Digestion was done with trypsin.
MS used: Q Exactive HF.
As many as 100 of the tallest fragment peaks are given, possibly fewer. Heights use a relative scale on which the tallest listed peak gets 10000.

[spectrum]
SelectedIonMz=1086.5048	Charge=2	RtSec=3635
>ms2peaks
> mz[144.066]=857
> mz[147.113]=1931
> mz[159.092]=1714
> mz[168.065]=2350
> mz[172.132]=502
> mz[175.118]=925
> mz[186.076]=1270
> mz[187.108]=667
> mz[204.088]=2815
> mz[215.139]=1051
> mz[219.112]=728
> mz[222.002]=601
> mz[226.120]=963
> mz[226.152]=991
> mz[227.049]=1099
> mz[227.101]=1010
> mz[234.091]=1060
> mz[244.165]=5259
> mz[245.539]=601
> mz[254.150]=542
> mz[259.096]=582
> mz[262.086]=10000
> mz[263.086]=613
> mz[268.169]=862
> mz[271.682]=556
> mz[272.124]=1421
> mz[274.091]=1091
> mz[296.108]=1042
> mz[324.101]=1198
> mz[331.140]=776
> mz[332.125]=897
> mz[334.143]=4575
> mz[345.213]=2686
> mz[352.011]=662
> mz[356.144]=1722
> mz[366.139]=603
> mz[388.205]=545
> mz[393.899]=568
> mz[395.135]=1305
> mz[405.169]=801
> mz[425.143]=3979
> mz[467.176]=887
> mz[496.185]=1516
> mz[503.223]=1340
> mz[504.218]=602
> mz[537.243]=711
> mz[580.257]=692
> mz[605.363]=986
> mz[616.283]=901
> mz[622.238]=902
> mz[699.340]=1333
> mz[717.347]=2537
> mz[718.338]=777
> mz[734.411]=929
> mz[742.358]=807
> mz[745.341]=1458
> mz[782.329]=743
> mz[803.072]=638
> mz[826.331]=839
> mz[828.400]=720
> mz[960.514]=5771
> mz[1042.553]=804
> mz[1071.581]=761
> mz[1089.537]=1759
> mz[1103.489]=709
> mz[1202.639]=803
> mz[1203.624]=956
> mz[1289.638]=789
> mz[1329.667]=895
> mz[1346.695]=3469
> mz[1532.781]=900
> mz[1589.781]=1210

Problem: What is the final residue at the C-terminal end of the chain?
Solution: Lysine (K).

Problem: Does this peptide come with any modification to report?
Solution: Yes, this peptide has carbamidomethylation on C2.

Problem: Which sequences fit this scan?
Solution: TC(cam)YASGWGSIEPEEFLTPK
Estimated confidence: 0.99

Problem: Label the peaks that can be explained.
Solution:
| m/z | ion |
|---|---|
| 262.09 | b2 |
| 960.51 | y8 |
| 244.17 | y2 |
| 425.14 | b3 |
| 1346.70 | y12 |
| 345.21 | y3 |
| 717.35 | int PEEFLT |
| 147.11 | y1 |
| 1089.54 | y9 |
| 356.14 | int EPE |
| 159.09 | Imm-W |
| 496.19 | b4 |
| 395.14 | int C(cam)YA |
| 1589.78 | y14 |
| 324.10 | int C(cam)Y |
| 234.09 | a2 |
| 215.14 | int LT |
| 296.11 | int C(cam)Y-28 |
| 227.10 | int EP |
| 226.15 | y2-18 |
| 605.36 | y5 |
| 734.41 | y6 |
| 622.24 | b6-18 |
| 1532.78 | y13 |
| 1329.67 | y12-17 |
| 826.33 | b7 |
| 1202.64 | y10 |
| 1289.64 | y11 |
| 331.14 | int SGW |

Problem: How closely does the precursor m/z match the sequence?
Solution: The calculated m/z equals 1086.5013; accordingly, the error equals +3.2 ppm.

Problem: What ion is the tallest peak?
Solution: What appears at m/z 262.086 is b2, namely the first 2 residues (TC), charge 1+.